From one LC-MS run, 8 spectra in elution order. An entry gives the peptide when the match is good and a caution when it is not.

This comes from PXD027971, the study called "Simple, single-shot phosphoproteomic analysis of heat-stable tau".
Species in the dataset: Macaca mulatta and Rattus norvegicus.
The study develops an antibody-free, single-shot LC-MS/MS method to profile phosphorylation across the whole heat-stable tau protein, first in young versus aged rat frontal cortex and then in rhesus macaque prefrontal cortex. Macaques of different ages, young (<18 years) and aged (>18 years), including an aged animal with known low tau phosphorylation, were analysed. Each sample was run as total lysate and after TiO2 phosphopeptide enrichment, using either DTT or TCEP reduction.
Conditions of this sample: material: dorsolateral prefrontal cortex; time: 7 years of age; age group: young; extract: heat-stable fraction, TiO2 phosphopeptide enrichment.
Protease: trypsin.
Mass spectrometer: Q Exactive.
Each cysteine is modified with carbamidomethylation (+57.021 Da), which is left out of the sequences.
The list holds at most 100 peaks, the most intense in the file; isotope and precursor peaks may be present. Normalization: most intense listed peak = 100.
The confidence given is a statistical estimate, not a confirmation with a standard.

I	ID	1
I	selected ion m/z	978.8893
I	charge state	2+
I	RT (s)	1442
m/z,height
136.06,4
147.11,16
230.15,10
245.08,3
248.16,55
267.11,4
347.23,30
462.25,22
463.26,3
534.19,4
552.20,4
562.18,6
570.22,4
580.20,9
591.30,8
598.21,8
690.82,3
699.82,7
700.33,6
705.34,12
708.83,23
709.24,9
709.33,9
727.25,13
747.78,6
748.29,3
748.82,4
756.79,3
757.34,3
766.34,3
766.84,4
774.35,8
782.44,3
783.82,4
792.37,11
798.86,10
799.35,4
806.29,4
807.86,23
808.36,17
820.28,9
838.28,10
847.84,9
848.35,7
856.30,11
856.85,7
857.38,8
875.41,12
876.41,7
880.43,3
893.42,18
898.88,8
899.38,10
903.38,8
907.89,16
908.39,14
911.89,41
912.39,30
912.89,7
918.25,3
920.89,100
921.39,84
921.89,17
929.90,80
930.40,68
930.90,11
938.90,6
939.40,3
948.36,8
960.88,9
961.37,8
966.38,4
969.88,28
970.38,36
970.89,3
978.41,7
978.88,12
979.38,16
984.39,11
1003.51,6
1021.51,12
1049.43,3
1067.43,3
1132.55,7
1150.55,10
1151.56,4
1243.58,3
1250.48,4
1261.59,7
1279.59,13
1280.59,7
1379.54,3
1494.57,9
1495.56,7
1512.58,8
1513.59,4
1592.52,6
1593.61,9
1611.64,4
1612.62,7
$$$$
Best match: EDT[Phospho]DHEEKTSNEDVTK
Confidence: 0.99
Assignments: y1 +K = 147.11 | y2 +T = 248.16 | y3 +V = 347.23 | y4 +D = 462.25 | y5 +E = 591.30 | y6 +N = 705.34 | y7 +S = 792.37 | y8 +T = 893.42 | y9 +K = 1021.51 | y10 +E = 1150.55 | y11 +E = 1279.59 | y12++ +H = 708.83 | y13++ +D = 766.34 | y14++ +T[Phospho] = 856.85 | b2 +ED = 245.08 | y2-H2O = 230.15 | y8-H2O = 875.41 | y9-H2O = 1003.51 | y10-H2O = 1132.55 | y11-H2O = 1261.59 | y12-H2O++ = 699.82 | y13-H2O++ = 757.34 | y14-H3PO4++ = 807.86 | y14-H2O++ = 847.84 | b5-H3PO4 = 580.20 | b6-H3PO4 = 709.24 | b7-H3PO4 = 838.28 | b7-H2O = 918.25 | b8-H3PO4 = 966.38 | b9-H3PO4 = 1067.43 | b13-H3PO4++ = 756.79 | b14-H3PO4 = 1611.64 | prec-H3PO4++ = 929.90 | prec-H2O++ = 969.88 | prec++ = 978.88 | int HE = 267.11 | y4 isotope = 463.26 | y12-H2O++ isotope = 700.33 | y12++ isotope = 709.33 | y13++ isotope = 766.84 | y14-H3PO4++ isotope = 808.36 | y14-H2O++ isotope = 848.35 | y8-H2O isotope = 876.41 | prec-H3PO4++ isotope = 930.40 | prec-H3PO4++ 2nd isotope = 930.90 | prec-H2O++ isotope = 970.38 | prec-H2O++ 2nd isotope = 970.89 | prec++ isotope = 979.38 | y10 isotope = 1151.56 | y11 isotope = 1280.59

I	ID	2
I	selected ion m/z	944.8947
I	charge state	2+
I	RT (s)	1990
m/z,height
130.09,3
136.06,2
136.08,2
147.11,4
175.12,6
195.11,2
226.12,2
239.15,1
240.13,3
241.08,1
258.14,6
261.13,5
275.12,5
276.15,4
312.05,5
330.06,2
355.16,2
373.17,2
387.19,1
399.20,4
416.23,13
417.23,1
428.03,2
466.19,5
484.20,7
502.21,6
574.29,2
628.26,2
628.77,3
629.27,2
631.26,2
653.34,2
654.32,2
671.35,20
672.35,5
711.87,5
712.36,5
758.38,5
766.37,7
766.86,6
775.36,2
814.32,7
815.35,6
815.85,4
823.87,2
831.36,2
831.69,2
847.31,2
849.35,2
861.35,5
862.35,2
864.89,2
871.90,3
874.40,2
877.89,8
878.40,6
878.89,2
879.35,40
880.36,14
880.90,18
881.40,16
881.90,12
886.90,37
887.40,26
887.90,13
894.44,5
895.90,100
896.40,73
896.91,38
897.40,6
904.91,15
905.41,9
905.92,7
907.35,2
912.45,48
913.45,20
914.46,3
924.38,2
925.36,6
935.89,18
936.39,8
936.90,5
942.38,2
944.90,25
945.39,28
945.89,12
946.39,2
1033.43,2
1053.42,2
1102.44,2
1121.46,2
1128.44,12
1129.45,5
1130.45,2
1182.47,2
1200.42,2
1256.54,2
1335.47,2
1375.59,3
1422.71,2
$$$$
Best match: SGDRSGYSS[Phospho]PGSPGTPGSR
Confidence: 0.95
Assignments: y1 +R = 175.12 | y4 +PGS = 416.23 | y6 +GT = 574.29 | y7 +P = 671.35 | y8 +S = 758.38 | y10 +PG = 912.45 | y16++ = 815.35 | b17++ = 814.32 | y4-NH3 = 399.20 | y7-H2O = 653.34 | y7-NH3 = 654.32 | y10-H2O = 894.44 | y16-H3PO4++ = 766.37 | y17-H3PO4++ = 823.87 | b9-H3PO4 = 879.35 | b11-H3PO4 = 1033.43 | b12-H2O = 1200.42 | b15-H3PO4 = 1375.59 | prec-H3PO4++ = 895.90 | prec-H2O++ = 935.89 | prec++ = 944.90 | imm(Y) = 136.08 | y7 isotope = 672.35 | y16-H3PO4++ isotope = 766.86 | y16++ isotope = 815.85 | b9-H3PO4 isotope = 880.36 | prec-H3PO4++ isotope = 896.40 | prec-H3PO4++ 2nd isotope = 896.91 | prec-H3PO4++ 3rd isotope = 897.40 | y10 isotope = 913.45 | y10 2nd isotope = 914.46 | prec-H2O++ isotope = 936.39 | prec-H2O++ 2nd isotope = 936.90 | prec++ isotope = 945.39 | prec++ 2nd isotope = 945.89 | prec++ 3rd isotope = 946.39

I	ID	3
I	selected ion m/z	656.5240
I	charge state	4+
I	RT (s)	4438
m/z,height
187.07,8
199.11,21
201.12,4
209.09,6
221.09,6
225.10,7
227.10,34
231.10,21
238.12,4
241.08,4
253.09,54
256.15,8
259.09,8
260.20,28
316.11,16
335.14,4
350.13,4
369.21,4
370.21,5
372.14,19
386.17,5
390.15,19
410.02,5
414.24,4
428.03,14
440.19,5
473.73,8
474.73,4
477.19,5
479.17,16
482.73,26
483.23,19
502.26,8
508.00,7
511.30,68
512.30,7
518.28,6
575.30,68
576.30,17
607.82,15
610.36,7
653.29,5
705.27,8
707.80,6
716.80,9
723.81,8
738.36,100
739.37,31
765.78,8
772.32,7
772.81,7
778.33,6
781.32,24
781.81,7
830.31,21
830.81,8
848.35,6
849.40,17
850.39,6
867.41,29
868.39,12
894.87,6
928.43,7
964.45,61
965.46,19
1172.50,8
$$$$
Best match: DHHSTHYRAS[Phospho]EEEPEYGEEIK
Confidence: 0.55
Lower-ranked matches: DHHST[Phospho]HYRASEEEPEYGEEIK (0.25); DHHS[Phospho]THYRASEEEPEYGEEIK (0.15)
Assignments, taking the likeliest candidate: y2 +IK = 260.20 | y4 +EE = 518.28 | y5 +G = 575.30 | y6 +Y = 738.36 | y7 +E = 867.41 | y8 +P = 964.45 | y8++ = 482.73 | b2 +DH = 253.09 | b3 +H = 390.15 | b4 +S = 477.19 | b12++ = 765.78 | b13++ +E = 830.31 | y7-H2O = 849.40 | y8-H2O++ = 473.73 | b3-H2O = 372.14 | b12-H3PO4++ = 716.80 | b13-H3PO4++ = 781.32 | a2 = 225.10 | int GE = 187.07 | int EP-CO = 199.11 | int EP-H2O = 209.09 | int YG = 221.09 | int EP = 227.10 | int EE-CO = 231.10 | int EE-H2O = 241.08 | int EE = 259.09 | int GEE = 316.11 | int EYG = 350.13 | int EYGE = 479.17 | int PEYGEE = 705.27 | y8++ isotope = 483.23 | y5 isotope = 576.30 | y6 isotope = 739.37 | b13++ isotope = 830.81 | y8 isotope = 965.46

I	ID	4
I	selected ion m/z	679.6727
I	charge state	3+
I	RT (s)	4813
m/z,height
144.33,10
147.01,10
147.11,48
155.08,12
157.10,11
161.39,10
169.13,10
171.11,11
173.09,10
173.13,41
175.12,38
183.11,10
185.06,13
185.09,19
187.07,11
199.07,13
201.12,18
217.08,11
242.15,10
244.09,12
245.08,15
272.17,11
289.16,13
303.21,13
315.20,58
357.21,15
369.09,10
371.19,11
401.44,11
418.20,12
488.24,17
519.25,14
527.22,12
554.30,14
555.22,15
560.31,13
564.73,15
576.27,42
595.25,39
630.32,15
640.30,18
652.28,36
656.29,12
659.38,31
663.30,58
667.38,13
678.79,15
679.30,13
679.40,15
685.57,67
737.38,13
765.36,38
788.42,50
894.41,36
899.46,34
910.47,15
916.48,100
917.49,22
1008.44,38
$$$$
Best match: RSS[Phospho]AIGIENIQEVQEKR
Confidence: 0.50
Lower-ranked matches: RS[Phospho]SAIGIENIQEVQEKR (0.45)
Assignments, taking the likeliest candidate: y1 +R = 175.12 | y2 +K = 303.21 | y4 +QE = 560.31 | y5 +V = 659.38 | y6 +E = 788.42 | y7 +Q = 916.48 | b5 = 595.25 | b6 +G = 652.28 | b7 +I = 765.36 | b8 +E = 894.41 | b9 +N = 1008.44 | y7-NH3 = 899.46 | b6-H3PO4 = 554.30 | b7-H3PO4 = 667.38 | b9-H3PO4 = 910.47 | int IG = 171.11 | int IQ = 242.15 | int EN = 244.09 | int IQE = 371.19 | y7 isotope = 917.49

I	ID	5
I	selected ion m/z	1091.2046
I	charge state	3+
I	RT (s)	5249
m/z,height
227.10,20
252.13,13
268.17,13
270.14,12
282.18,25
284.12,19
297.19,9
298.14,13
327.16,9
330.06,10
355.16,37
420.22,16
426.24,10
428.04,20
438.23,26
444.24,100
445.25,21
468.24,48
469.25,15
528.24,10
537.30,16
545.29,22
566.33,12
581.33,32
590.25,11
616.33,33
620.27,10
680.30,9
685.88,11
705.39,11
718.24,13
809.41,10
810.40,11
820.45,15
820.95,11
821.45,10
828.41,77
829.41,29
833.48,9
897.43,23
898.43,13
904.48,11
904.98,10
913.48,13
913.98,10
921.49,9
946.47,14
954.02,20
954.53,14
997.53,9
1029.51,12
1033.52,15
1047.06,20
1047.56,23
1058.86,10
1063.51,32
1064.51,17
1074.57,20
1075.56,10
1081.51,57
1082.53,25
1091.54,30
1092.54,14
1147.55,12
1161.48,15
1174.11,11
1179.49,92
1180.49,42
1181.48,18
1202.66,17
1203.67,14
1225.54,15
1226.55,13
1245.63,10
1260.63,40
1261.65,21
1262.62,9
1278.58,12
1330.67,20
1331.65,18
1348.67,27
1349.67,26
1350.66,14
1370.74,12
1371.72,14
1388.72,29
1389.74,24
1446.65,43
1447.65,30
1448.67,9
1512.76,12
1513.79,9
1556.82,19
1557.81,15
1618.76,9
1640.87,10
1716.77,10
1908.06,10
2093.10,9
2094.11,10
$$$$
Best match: ADPALLNNHSNLKPAPTAPAVPSS[Phospho]PDATPEAK
Confidence: 0.98
Assignments: y4 = 444.24 | y5 +T = 545.29 | y6 +A = 616.33 | y8 +PD = 828.41 | y11 +PSS[Phospho] = 1179.49 | y11++ = 590.25 | y14 +PAV = 1446.65 | b3 +ADP = 284.12 | b4 +A = 355.16 | b5 +L = 468.24 | b6 +L = 581.33 | b8 +NN = 809.41 | b9 +H = 946.47 | b11 +SN = 1147.55 | b12 +L = 1260.63 | b13 +K = 1388.72 | b15 +PA = 1556.82 | b18++ +PTA = 913.48 | b20++ +PA = 997.53 | b21 +V = 2093.10 | b21++ = 1047.06 | y4-H2O = 426.24 | y8-H2O = 810.40 | y9-H3PO4 = 897.43 | y11-H3PO4 = 1081.51 | y11-H2O = 1161.48 | y14-H3PO4 = 1348.67 | b18-H2O++ = 904.48 | b25-NH3++ = 1262.62 | a4 = 327.16 | int PE = 227.10 | int APT-H2O = 252.13 | int PAV = 268.17 | int APT = 270.14 | int PAL = 282.18 | int KPA = 297.19 | int PEA = 298.14 | int PAPTA = 438.23 | int PTAPAV = 537.30 | y4 isotope = 445.25 | b5 isotope = 469.25 | y8 isotope = 829.41 | y9-H3PO4 isotope = 898.43 | b18-H2O++ isotope = 904.98 | b18++ isotope = 913.98 | b21++ isotope = 1047.56 | y11 isotope = 1180.49 | b12 isotope = 1261.65 | y14-H3PO4 isotope = 1349.67 | y14 isotope = 1447.65 | b21 isotope = 2094.11

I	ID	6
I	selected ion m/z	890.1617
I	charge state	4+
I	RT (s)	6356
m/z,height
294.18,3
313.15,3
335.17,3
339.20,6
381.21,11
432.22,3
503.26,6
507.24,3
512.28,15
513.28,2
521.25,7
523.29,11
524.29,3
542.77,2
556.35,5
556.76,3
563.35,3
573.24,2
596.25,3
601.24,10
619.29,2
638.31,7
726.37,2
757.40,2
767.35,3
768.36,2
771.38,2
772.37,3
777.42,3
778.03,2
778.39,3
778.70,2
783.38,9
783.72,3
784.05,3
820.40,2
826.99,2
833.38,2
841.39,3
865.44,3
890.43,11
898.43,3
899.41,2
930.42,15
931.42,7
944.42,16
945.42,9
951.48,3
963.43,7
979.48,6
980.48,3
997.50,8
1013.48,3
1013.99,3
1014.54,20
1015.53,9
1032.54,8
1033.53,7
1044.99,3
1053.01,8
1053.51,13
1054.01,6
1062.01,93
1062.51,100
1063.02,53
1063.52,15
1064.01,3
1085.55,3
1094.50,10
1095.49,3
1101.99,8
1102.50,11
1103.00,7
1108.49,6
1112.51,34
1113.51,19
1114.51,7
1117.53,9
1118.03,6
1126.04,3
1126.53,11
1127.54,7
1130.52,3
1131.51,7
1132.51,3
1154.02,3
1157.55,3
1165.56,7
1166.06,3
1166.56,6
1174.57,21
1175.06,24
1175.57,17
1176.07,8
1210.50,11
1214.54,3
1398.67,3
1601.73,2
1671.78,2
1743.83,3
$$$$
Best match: AKTQT[Phospho]PPAS[Phospho]PAPQPTEERLPSSPVYEDAASFK
Confidence: 0.80
Lower-ranked matches: AKT[Phospho]QTPPAS[Phospho]PAPQPTEERLPSSPVYEDAASFK (0.15)
Assignments, taking the likeliest candidate: y2 +FK = 294.18 | y3 +S = 381.21 | y5 +AA = 523.29 | y6 +D = 638.31 | y7 +E = 767.35 | y8 +Y = 930.42 | y10 +PV = 1126.53 | y16++ = 898.43 | y18++ +TE = 1013.48 | y19++ +P = 1062.01 | y20++ +Q = 1126.04 | y21++ +P = 1174.57 | y21+++ = 783.38 | y31++ = 1743.83 | b11 = 1210.50 | y19-H2O++ = 1053.01 | y19-NH3++ = 1053.51 | y20-NH3++ = 1117.53 | y21-H2O++ = 1165.56 | b5-H3PO4 = 512.28 | b8-H3PO4 = 777.42 | b9-H3PO4 = 944.42 | b10-H3PO4++ = 521.25 | b11-H3PO4 = 1112.51 | b11-H3PO4++ = 556.76 | int PPAS[Phospho]PA = 601.24 | int PTEERL = 726.37 | y5 isotope = 524.29 | y7 isotope = 768.36 | y21+++ isotope = 783.72 | y21+++ 2nd isotope = 784.05 | b9-H3PO4 isotope = 945.42 | y18++ isotope = 1013.99 | y19-NH3++ isotope = 1054.01 | y19++ isotope = 1062.51 | y19++ 2nd isotope = 1063.02 | y19++ 3rd isotope = 1063.52 | b11-H3PO4 isotope = 1113.51 | b11-H3PO4 2nd isotope = 1114.51 | y20-NH3++ isotope = 1118.03 | y10 isotope = 1127.54 | y21-H2O++ isotope = 1166.06 | y21-H2O++ 2nd isotope = 1166.56 | y21++ isotope = 1175.06 | y21++ 2nd isotope = 1175.57 | y21++ 3rd isotope = 1176.07

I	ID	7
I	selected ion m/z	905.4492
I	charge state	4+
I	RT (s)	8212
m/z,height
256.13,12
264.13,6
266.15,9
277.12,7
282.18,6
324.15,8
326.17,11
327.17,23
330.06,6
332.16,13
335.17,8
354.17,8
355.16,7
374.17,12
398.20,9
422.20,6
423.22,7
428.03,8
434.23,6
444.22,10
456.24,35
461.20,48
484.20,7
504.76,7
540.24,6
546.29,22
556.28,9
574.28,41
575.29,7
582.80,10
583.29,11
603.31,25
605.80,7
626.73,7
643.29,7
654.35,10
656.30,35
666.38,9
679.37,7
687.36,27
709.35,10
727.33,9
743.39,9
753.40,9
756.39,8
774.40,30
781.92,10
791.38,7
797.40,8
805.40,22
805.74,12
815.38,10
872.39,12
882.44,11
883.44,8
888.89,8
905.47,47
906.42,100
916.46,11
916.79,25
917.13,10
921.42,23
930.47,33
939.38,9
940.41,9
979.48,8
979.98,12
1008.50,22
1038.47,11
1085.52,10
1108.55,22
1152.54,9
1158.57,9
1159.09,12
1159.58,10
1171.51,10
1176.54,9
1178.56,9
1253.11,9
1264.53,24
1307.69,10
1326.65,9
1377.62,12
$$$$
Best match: SPFEIISPPAS[Phospho]PPEMVGQRVPSAPGQESPIPDPK
Confidence: 0.85
Assignments: y4 = 456.24 | y6 +PI = 666.38 | y7 +S = 753.40 | y8 +E = 882.44 | y11++ +PGQ = 582.80 | y18++ = 930.47 | y22++ = 1158.57 | b3 +SPF = 332.16 | b4 +E = 461.20 | b5 +I = 574.28 | b6 +I = 687.36 | b7 +S = 774.40 | b5-H2O = 556.28 | b7-H2O = 756.39 | b11-H3PO4 = 1108.55 | a5 = 546.29 | int PSA = 256.13 | int PPA = 266.15 | int PPE = 324.15 | int IPD = 326.17 | int APGQ = 354.17 | int PFE = 374.17 | int PIPD = 423.22 | b5 isotope = 575.29

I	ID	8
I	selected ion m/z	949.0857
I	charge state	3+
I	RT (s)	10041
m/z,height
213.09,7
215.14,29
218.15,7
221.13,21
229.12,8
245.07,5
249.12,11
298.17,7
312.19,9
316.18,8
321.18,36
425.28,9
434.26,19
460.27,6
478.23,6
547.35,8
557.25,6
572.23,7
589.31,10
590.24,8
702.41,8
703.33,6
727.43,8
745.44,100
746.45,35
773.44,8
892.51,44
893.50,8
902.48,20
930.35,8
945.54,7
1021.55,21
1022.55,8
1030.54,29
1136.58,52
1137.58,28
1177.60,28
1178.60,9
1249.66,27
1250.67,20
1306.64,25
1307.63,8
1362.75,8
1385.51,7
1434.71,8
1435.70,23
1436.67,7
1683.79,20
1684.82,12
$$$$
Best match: ETET[Phospho]FSDSS[Phospho]PIEIIDEFPTLISSK
Confidence: 0.20
Lower-ranked matches: ET[Phospho]ETFSDSS[Phospho]PIEIIDEFPTLISSK (0.20); ETETFSDS[Phospho]S[Phospho]PIEIIDEFPTLISSK (0.15); ETETFS[Phospho]DSS[Phospho]PIEIIDEFPTLISSK (0.15)
Assignments, taking the likeliest candidate: y3 +SSK = 321.18 | y4 +I = 434.26 | y5 +L = 547.35 | y7 +PT = 745.44 | y8 +F = 892.51 | y9 +E = 1021.55 | y10 +D = 1136.58 | y11 +I = 1249.66 | y12 +I = 1362.75 | y6-NH3++ = 316.18 | y7-H2O = 727.43 | b2-H2O = 213.09 | b5-H3PO4 = 590.24 | b12-H3PO4 = 1385.51 | int TL = 215.14 | int ID = 229.12 | int DE = 245.07 | int PTL = 312.19 | int PTLI = 425.28 | y7 isotope = 746.45 | y9 isotope = 1022.55 | y10 isotope = 1137.58